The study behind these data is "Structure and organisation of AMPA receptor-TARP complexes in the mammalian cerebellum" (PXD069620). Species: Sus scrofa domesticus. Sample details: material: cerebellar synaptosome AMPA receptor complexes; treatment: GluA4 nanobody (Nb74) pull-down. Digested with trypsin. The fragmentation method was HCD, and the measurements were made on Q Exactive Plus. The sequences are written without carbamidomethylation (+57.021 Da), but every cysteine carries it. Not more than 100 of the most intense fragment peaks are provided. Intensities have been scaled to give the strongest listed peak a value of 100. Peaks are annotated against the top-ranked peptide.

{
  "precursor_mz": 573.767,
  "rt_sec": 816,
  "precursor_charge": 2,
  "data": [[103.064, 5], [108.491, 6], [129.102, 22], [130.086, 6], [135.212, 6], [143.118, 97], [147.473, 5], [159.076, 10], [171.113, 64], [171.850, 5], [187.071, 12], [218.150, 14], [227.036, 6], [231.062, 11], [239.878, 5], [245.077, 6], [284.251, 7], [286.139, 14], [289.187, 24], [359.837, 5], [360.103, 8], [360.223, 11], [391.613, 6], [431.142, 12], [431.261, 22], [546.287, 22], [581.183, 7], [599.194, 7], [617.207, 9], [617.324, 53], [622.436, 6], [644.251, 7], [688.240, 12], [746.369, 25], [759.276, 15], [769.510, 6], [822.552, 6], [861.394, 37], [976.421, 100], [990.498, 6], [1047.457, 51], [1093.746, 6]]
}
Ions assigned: y10 (976.421), a2 (143.118), b2 (171.113), y7 (617.324), y11 (1047.457), y9 (861.394), y8 (746.369), y3 (289.187), y1-18 (129.102), y6 (546.287), y5 (431.261), y2 (218.150), b3 (286.139), ADDE internal (431.142), AD internal (187.071), DD internal (231.062), y4 (360.223), AD-28 internal (159.076), DDE internal (360.103), DE internal (245.077), y1-17 (130.086)
Match: VADDEADAAAAK
Estimated confidence: 99%
Modifications: none | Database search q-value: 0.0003 | Observed mass: 1145.519 Da